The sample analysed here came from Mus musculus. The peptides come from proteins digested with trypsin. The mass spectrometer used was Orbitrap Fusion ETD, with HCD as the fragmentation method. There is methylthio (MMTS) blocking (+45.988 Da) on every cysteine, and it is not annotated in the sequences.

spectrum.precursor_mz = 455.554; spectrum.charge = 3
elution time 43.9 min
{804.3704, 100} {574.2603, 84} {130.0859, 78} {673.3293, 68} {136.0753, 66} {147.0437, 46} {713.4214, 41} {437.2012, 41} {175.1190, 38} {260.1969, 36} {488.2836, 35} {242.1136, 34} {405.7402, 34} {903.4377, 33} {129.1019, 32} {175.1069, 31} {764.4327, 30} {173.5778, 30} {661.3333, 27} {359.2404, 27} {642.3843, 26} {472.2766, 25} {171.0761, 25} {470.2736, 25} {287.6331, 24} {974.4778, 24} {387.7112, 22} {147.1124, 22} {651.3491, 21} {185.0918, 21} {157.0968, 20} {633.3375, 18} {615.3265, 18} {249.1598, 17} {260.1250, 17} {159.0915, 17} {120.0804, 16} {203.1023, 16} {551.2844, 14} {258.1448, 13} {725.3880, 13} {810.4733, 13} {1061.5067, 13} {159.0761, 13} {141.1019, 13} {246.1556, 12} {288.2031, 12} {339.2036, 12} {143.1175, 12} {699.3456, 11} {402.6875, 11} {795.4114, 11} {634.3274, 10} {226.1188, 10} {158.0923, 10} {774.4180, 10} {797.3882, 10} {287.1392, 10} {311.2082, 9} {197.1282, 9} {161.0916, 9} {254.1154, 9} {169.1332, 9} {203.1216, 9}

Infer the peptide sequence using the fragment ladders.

The precursor appears at m/z 455.554 with charge 3+; its neutral mass is 1363.640 Da.

y series, read from the C-terminus, starting from water plus a proton (19.018):
y1 175.1190: +156.1012 = R
y2 288.2031: +113.0841 = L/I
y3 437.2012: +148.9981 = C(+45.99)
y4 574.2603: +137.0591 = H
y5 673.3293: +99.0690 = V
y6 804.3704: +131.0411 = M
y7 903.4377: +99.0673 = V
y8 974.4778: +71.0401 = A
y9 1061.5067: +87.0289 = S
Step from the final y ion to the whole peptide (MH+): 303.14 = a gap (could be M(+15.99) + R, in either order)

The steps fix [gap 303.14]SAVMVHCLR, where a mass stands for residues that they leave open. L stands for leucine or isoleucine, which have the same mass.

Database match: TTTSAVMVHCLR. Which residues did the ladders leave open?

303.14: TTT, 303.143 by calculation
Peptide mass: 1363.641 Da (calculated).

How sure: 99%
Ions assigned: 175.12 (y1) | 288.20 (y2) | 437.20 (y3) | 574.26 (y4) | 287.63 (y4^2) | 673.33 (y5) | 804.37 (y6) | 402.69 (y6^2) | 903.44 (y7) | 974.48 (y8) | 1061.51 (y9) | 203.10 (b2) | 158.09 (y1-NH3) | 185.09 (b2-H2O) | 175.11 (a2) | 242.11 (internal-TSA-H2O) | 258.14 (internal-SAV) | 260.13 (internal-TSA)